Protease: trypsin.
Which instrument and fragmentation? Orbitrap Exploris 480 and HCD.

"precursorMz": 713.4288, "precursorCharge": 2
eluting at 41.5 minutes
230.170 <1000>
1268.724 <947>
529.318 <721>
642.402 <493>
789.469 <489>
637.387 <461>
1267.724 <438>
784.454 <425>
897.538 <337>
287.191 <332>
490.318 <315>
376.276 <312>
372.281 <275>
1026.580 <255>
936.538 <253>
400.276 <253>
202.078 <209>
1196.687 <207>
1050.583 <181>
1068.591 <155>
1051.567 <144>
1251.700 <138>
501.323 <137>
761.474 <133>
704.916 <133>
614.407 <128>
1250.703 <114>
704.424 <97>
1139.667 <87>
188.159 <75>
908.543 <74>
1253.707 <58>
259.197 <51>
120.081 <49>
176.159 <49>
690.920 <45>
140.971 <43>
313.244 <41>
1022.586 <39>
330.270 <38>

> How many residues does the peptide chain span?
It has 8 residues.

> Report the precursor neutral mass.
1424.843 Da. Working: subtract the proton mass 1.00728 from the m/z, then multiply by 2.

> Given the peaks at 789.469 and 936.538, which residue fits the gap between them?
The peaks are 147.069 apart, matching phenylalanine (F) with residue mass 147.068.

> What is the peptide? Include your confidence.
* [+229.1629]-GIEIFFNK[+229.1629] | 99%

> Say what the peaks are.
- 230.170: whole tag
- 529.318: b(3)
- 642.402: b(4)
- 789.469: b(5)
- 637.387: y(3)
- 784.454: y(4)
- 897.538: y(5)
- 287.191: b(1)
- 490.318: y(2)
- 376.276: y(1)
- 372.281: a(2)
- 1026.580: y(6)
- 936.538: b(6)
- 400.276: b(2)
- 1050.583: b(7)
- 501.323: a(3)
- 761.474: a(5)
- 704.916: p-NH3(2+)
- 614.407: a(4)
- 704.424: p-H2O(2+)
- 1139.667: y(7)
- 908.543: a(6)
- 259.197: a(1)
- 120.081: Imm-F
- 1022.586: a(7)

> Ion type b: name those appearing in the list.
b1, b2, b3, b4, b5, b6 and b7.

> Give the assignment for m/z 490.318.
The peak at m/z 490.318 belongs to y(2), i.e. the last 2 residues (NK), charge 1+.